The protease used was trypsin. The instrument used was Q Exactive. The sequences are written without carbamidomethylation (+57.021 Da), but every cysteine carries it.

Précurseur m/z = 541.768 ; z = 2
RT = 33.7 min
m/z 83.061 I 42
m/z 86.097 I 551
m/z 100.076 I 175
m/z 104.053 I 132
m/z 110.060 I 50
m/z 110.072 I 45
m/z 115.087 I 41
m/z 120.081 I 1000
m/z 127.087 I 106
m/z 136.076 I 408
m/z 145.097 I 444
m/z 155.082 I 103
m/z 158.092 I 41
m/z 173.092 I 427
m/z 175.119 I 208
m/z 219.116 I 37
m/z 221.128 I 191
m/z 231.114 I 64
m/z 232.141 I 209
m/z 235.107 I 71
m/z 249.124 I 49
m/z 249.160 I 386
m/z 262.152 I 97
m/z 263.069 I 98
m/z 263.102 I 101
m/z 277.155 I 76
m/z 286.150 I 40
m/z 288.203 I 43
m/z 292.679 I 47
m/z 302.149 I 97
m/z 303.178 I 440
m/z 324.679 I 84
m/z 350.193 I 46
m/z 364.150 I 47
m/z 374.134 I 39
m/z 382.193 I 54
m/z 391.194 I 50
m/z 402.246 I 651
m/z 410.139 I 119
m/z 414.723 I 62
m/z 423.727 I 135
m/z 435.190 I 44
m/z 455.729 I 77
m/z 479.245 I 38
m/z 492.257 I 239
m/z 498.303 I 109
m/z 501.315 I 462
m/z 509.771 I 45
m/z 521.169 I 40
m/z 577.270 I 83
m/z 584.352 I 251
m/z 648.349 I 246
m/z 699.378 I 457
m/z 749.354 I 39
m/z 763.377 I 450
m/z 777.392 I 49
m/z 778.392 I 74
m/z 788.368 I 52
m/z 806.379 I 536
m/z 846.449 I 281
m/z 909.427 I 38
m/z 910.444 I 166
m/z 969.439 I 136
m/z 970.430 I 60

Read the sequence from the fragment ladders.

The 2+ precursor ion, m/z 541.768, has neutral mass 1081.521 Da.

y series | from C-terminus | start H2O + H+ (19.018):
y1 175.119: +156.101 = R
y2 232.141: +57.022 = G
y3 303.178: +71.037 = A
y4 402.246: +99.068 = V
y5 501.315: +99.069 = V
y6 648.349: +147.034 = M(+15.99)
y7 763.377: +115.028 = D
y8 910.444: +147.067 = F
Mass difference, last y ion to MH+: 172.08 = a mass that would fit A + T

b series, reading in from the N-terminus, initial value a proton (1.007):
b2 173.092: +172.085 = a mass that would fit A + T
b4 435.190: +262.098 = a mass that would fit D + F, or M + M

Partial sequence: (172.085 Da)FDM(+15.99)VVAGR.

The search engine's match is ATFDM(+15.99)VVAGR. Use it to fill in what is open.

Gap 172.085 -> AT (172.085)
Peptide mass: 1081.523 Da (calculated).

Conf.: 99%
Marked peaks:
120.081 F immonium
402.246 y4
501.315 y5
699.378 y7-64
763.377 y7
145.097 a2
303.178 y3
173.092 b2
846.449 y8-64
584.352 y6-64
648.349 y6
232.141 y2
175.119 y1
221.128 internal TF-28
910.444 y8
423.727 y8-64^2
104.053 M immonium
410.139 internal FDM(+15.99)
155.082 b2-18
263.102 internal FD
263.069 internal DM(+15.99)
302.149 b3-18
324.679 y6^2
455.729 y8^2
235.107 internal FD-28
231.114 internal TF-18
382.193 y7^2
249.124 internal TF
364.150 internal TFD
292.679 y6-64^2
350.193 y7-64^2
509.771 precursor-64^2
435.190 b4
158.092 y1-17
286.150 y3-17
Likely interfering peptide: IYGTAWESR/2 at m/z 541.77, with y2 262.152, b2 277.155, y3 391.194, y4 577.270, y6 749.354, y7 806.379, y8 969.439